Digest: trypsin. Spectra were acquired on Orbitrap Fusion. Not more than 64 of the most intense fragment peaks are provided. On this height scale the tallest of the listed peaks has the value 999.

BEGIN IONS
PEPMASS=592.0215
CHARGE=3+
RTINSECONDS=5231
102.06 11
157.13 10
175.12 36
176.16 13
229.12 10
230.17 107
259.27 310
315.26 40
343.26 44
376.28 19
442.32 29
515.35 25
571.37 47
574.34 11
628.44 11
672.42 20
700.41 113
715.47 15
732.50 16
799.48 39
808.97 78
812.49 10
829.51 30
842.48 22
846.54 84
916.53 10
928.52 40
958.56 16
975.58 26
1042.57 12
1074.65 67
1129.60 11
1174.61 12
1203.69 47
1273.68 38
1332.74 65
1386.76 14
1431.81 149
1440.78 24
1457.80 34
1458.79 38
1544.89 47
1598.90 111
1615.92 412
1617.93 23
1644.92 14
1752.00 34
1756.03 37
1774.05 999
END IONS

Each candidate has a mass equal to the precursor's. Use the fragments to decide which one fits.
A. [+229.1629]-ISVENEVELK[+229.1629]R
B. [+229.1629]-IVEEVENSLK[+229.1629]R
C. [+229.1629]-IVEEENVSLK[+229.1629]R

Answer: B
b and y ion matches: 4 for A, 16 for B and 12 for C.

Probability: 99%
Peak labels:
- immonium E, 102.06
- y1+, 175.12
- cleaved tag, 230.17
- a1+, 315.26
- b1+, 343.26
- b2+, 442.32
- y2-NH3+, 515.35
- b3+, 571.37
- y3-NH3+, 628.44
- a4+, 672.42
- b4+, 700.41
- y4-NH3+, 715.47
- y4+, 732.50
- b5+, 799.48
- y5-NH3+, 829.51
- y5+, 846.54
- b6+, 928.52
- y6-NH3+, 958.56
- y6+, 975.58
- b7+, 1042.57
- y7+, 1074.65
- b8+, 1129.60
- y8+, 1203.69
- y9+, 1332.74
- y10+, 1431.81
- precursor+, 1774.05